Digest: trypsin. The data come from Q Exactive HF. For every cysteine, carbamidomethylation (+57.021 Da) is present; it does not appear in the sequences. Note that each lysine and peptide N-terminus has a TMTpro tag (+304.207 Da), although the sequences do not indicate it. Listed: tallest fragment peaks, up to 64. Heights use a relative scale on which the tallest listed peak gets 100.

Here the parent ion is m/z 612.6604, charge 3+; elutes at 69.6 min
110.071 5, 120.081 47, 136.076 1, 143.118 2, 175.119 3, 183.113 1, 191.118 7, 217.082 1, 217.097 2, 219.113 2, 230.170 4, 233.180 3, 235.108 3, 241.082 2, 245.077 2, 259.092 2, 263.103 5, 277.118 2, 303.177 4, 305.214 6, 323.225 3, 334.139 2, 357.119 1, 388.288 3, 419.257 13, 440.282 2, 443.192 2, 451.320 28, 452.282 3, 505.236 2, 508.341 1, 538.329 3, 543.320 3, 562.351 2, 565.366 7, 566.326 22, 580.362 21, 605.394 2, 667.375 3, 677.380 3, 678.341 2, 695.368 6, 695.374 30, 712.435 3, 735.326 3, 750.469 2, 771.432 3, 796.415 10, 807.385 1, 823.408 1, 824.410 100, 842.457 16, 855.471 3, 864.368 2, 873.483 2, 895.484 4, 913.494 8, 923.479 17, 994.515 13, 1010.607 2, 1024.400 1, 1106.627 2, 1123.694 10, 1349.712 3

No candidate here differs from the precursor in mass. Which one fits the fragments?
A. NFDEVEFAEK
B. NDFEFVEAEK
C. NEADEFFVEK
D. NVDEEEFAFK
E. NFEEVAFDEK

Option E: NFEEVAFDEK.

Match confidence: very high
Fragment annotation: immonium F (120.081), internal AF-CO (191.118), internal DE-CO (217.082), internal AF (219.113), internal FD-CO (235.108), internal EE-H2O (241.082), internal DE (245.077), internal EE (259.092), internal FD (263.103), internal FE (277.118), tag ion (305.214), internal AFD (334.139), b1 (419.257), y1 (451.320), a2 (538.329), y2-H2O (562.351), b2 (566.326), y2 (580.362), a3 (667.375), y3-H2O (677.380), b3-NH3 (678.341), b3 (695.368), a4 (796.415), b4-NH3 (807.385), b4 (824.410), y4 (842.457), y5-H2O (895.484), y5 (913.494), b5 (923.479), b6 (994.515)